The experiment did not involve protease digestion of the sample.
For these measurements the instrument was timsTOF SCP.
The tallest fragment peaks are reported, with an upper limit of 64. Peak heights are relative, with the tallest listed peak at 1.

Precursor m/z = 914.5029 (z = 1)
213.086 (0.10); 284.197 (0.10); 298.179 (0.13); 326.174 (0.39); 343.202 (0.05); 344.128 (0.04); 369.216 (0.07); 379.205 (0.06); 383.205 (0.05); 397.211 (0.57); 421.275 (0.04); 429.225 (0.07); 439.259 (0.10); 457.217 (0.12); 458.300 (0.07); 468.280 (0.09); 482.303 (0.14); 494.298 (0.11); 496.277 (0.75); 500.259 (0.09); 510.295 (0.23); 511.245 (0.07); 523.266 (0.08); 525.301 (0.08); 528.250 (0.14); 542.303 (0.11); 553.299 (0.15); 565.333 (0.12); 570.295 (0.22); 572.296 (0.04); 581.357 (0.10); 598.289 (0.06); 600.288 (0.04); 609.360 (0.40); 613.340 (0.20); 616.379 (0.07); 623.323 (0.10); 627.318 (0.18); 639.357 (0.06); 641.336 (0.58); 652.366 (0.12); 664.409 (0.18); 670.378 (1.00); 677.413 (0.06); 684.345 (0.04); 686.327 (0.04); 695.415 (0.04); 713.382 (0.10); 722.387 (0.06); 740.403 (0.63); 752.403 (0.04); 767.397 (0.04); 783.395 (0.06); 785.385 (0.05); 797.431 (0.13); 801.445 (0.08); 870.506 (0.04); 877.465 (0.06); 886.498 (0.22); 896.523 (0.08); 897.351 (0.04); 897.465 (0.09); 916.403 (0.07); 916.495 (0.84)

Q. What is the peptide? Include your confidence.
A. LMPDIAVGV [high, 99%]

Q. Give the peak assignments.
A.
458.300,y5+
670.378,y7+
801.445,y8+
457.217,b4+
570.295,b5+
641.336,b6+
740.403,b7+
797.431,b8+
652.366,y7-H2O+
783.395,y8-H2O+
623.323,b6-H2O+
722.387,b7-H2O+
429.225,a4+
542.303,a5+
613.340,a6+
897.465,precursor-NH3+
284.197,internal-IAV
326.174,internal-PDI
344.128,internal-MPD
397.211,internal-PDIA
496.277,internal-PDIAV
553.299,internal-PDIAVG

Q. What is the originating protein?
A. BTB/POZ domain-containing protein 7 (BTBD7, Q9P203), residues 870 to 878.

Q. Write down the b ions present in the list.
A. b4, b5, b6, b7 and b8.

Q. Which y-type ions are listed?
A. y5, y7 and y8.

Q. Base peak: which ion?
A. The peak at m/z 670.378 is assigned to y7+, which represents the last 7 residues (PDIAVGV), charge 1+.